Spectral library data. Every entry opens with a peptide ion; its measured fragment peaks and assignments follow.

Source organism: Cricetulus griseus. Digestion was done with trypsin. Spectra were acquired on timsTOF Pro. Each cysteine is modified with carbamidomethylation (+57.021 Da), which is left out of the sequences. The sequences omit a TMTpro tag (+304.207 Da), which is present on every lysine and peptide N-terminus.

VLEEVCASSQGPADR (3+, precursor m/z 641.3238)
ion at 105.066, 65
ion at 117.103, 60
ion at 120.078, 77
ion at 155.082, 229 (int GP)
ion at 159.074, 109
ion at 170.084, 50
ion at 186.081, 50
ion at 192.083, 60
ion at 195.077, 32
ion at 203.100, 109
ion at 204.083, 66
ion at 223.149, 92
ion at 227.077, 110
ion at 230.161, 39
ion at 231.099, 211
ion at 253.234, 664
ion at 255.246, 661
ion at 257.254, 596
ion at 259.073, 45
ion at 261.269, 571
ion at 265.284, 647
ion at 279.155, 99
ion at 281.088, 123
ion at 293.071, 70
ion at 305.224, 61
ion at 313.118, 83
ion at 315.174, 181
ion at 321.214, 59
ion at 333.233, 87
ion at 337.179, 113
ion at 349.235, 160
ion at 366.716, 33
ion at 373.104, 71
ion at 376.284, 41 (a1+)
ion at 395.157, 38
ion at 401.238, 38
ion at 404.283, 212 (b1+)
ion at 441.207, 33 (y4-NH3+)
ion at 451.317, 46
ion at 458.239, 96 (y4+)
ion at 498.231, 44 (y5-NH3+)
ion at 515.256, 258 (y5+)
ion at 517.366, 314 (b2+)
ion at 564.419, 64
ion at 565.274, 32
ion at 602.440, 35
ion at 618.410, 97 (a3+)
ion at 626.288, 78 (y6-NH3+)
ion at 643.321, 167 (y6+)
ion at 645.404, 46
ion at 646.406, 523 (b3+)
ion at 730.347, 250 (y7+)
ion at 747.456, 154 (a4+)
ion at 775.449, 1000 (b4+)
ion at 800.368, 52
ion at 817.380, 655 (y8+)
ion at 847.528, 114
ion at 871.414, 75
ion at 874.521, 218 (b5+)
ion at 876.524, 63
ion at 888.419, 224 (y9+)
ion at 1030.431, 49 (y10-H2O+)
ion at 1036.549, 32
ion at 1048.452, 330 (y10+)
How sure: secure, 99%

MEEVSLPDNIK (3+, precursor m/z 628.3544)
ion at 110.083, 23
ion at 155.119, 31
ion at 159.112, 40
ion at 169.100, 24
ion at 183.114, 78
ion at 185.092, 261
ion at 188.162, 23
ion at 203.121, 35
ion at 230.076, 23
ion at 230.171, 45
ion at 232.164, 37
ion at 241.106, 28
ion at 253.244, 614
ion at 255.250, 802
ion at 257.258, 885
ion at 259.264, 932
ion at 263.278, 903
ion at 265.284, 1000
ion at 281.162, 46
ion at 305.219, 34
ion at 327.128, 117 (int PDN)
ion at 331.170, 23
ion at 345.253, 38
ion at 349.221, 34
ion at 373.243, 30
ion at 388.286, 23
ion at 389.092, 31
ion at 395.197, 23
ion at 408.256, 33 (a1+)
ion at 425.169, 110
ion at 436.254, 137 (b1+)
ion at 451.318, 363 (y1+)
ion at 461.304, 36
ion at 531.341, 23
ion at 537.304, 34 (a2+)
ion at 564.399, 165 (y2+)
ion at 565.294, 292 (b2+)
ion at 618.382, 32
ion at 621.434, 35
ion at 648.325, 23
ion at 661.403, 41
ion at 666.343, 156 (a3+)
ion at 678.446, 152 (y3+)
ion at 689.410, 24
ion at 693.340, 33
ion at 694.337, 790 (b3+)
ion at 719.425, 50
ion at 765.413, 72 (a4+)
ion at 776.431, 37
ion at 787.425, 39
ion at 793.410, 473 (b4+)
ion at 794.428, 27
ion at 804.440, 44
ion at 825.415, 29
ion at 850.467, 26
ion at 852.450, 69
ion at 862.429, 234 (b5-H2O+)
ion at 865.431, 22
ion at 879.431, 57
ion at 880.437, 290 (b5+)
ion at 890.524, 193 (y5+)
ion at 965.530, 29 (a6+)
ion at 975.504, 29 (b6-H2O+)
ion at 993.521, 33 (b6+)
How sure: secure, 99%

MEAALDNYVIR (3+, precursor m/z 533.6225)
ion at 118.071, 47
ion at 136.077, 1000 (imm. Y)
ion at 137.084, 101
ion at 167.048, 176
ion at 170.056, 45
ion at 173.121, 52
ion at 175.121, 121 (y1+)
ion at 185.061, 138
ion at 187.073, 27
ion at 195.041, 71
ion at 204.073, 23
ion at 212.077, 59
ion at 223.177, 44
ion at 225.141, 54
ion at 231.135, 111
ion at 237.104, 110
ion at 239.105, 188
ion at 253.244, 559
ion at 255.250, 563
ion at 259.261, 825
ion at 261.085, 64
ion at 261.270, 783
ion at 263.275, 622
ion at 265.282, 591
ion at 278.113, 49
ion at 285.084, 66
ion at 288.202, 25 (y2+)
ion at 293.089, 61
ion at 304.221, 39
ion at 311.220, 65
ion at 313.246, 94
ion at 315.210, 116
ion at 343.151, 23
ion at 365.150, 31
ion at 375.130, 58
ion at 377.190, 28
ion at 387.272, 84 (y3+)
ion at 401.248, 34
ion at 405.168, 31
ion at 408.263, 81 (a1+)
ion at 433.270, 29
ion at 436.254, 147 (b1+)
ion at 451.317, 42
ion at 461.196, 59
ion at 537.300, 65 (a2+)
ion at 550.329, 89
ion at 561.351, 26
ion at 564.311, 39
ion at 565.298, 376 (b2+)
ion at 608.336, 145 (a3+)
ion at 610.351, 31
ion at 636.335, 446 (b3+)
ion at 647.354, 48 (y5-NH3+)
ion at 661.381, 70
ion at 664.378, 170 (y5+)
ion at 679.384, 37
ion at 707.373, 168 (b4+)
ion at 762.385, 74 (y6-NH3+)
ion at 763.377, 26
ion at 765.414, 26
ion at 779.406, 176 (y6+)
ion at 781.458, 37
ion at 807.495, 32
ion at 935.493, 23
How sure: secure, 99%

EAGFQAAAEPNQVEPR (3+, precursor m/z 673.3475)
ion at 110.071, 86
ion at 120.082, 1000 (imm. F)
ion at 136.073, 90
ion at 158.093, 152 (y1-NH3+)
ion at 175.119, 280 (y1+)
ion at 185.110, 43
ion at 201.086, 62
ion at 223.166, 87
ion at 227.104, 97
ion at 229.131, 87
ion at 251.248, 525
ion at 255.250, 727
ion at 259.259, 600
ion at 261.270, 563
ion at 263.276, 551
ion at 267.292, 503
ion at 275.144, 52
ion at 279.154, 105
ion at 285.127, 119
ion at 309.147, 105
ion at 327.137, 54
ion at 333.175, 147
ion at 337.200, 88
ion at 340.168, 82
ion at 345.210, 112
ion at 354.180, 48
ion at 363.258, 54
ion at 365.170, 109
ion at 367.224, 64
ion at 409.229, 47
ion at 414.247, 80
ion at 419.221, 125
ion at 421.217, 55
ion at 423.217, 186
ion at 434.255, 65 (b1+)
ion at 439.234, 46 (int PNQV)
ion at 500.278, 48 (y4+)
ion at 505.294, 44 (b2+)
ion at 534.342, 56
ion at 562.319, 570 (b3+)
ion at 636.355, 60
ion at 680.396, 53
ion at 681.399, 66
ion at 709.388, 472 (b4+)
ion at 725.379, 73
ion at 732.376, 45
ion at 743.375, 56
ion at 809.457, 68 (a5+)
ion at 820.460, 48
ion at 837.449, 237 (b5+)
ion at 839.438, 959 (y7+)
ion at 841.446, 53
ion at 865.440, 43
ion at 877.513, 42
ion at 908.497, 84 (b6+)
ion at 909.487, 70
ion at 968.486, 121 (y8+)
ion at 979.527, 59 (b7+)
ion at 1039.513, 137 (y9+)
ion at 1110.565, 70 (y10+)
ion at 1345.783, 451
ion at 1347.756, 341
ion at 1689.795, 44
ion at 1863.963, 109
How sure: secure, 99%